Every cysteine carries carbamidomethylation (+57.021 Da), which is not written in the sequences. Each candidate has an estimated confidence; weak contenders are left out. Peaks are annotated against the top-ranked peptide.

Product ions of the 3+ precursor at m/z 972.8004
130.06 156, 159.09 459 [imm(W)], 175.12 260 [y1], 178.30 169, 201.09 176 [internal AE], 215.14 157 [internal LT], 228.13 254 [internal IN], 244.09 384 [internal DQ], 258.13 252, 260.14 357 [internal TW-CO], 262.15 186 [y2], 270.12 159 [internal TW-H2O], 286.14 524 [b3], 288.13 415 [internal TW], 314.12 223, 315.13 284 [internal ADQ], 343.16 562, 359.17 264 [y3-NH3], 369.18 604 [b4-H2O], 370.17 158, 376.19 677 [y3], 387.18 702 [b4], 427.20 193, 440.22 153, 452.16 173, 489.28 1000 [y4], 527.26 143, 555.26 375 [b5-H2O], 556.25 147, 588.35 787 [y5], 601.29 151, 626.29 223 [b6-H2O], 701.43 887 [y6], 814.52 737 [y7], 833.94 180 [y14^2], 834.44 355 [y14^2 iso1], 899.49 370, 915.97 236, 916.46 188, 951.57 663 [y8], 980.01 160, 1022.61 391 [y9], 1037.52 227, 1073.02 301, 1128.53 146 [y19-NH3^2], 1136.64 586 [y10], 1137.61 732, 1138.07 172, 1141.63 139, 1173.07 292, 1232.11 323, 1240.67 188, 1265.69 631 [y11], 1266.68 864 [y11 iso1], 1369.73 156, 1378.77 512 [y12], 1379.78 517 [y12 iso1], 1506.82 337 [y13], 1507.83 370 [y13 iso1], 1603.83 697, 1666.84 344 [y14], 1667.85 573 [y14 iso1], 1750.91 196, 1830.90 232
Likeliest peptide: DGLTWAEADQYCQLENAHLLVINSR, 99%
Explained intensity: 70% | From protein: Asialoglycoprotein receptor 2 (Asgr2, P24721) | Location: 187-211 | Order taken from the database: D1-L3, W5-Y11

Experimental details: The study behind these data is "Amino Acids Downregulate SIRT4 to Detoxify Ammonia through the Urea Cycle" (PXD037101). Material from Mus musculus was analysed. Recorded for this sample: material: liver; extract: carbamyl-lysine peptide immunoenrichment. The peptides result from digestion with trypsin. Tandem mass spectra were obtained on Orbitrap Fusion Lumos by means of HCD fragmentation.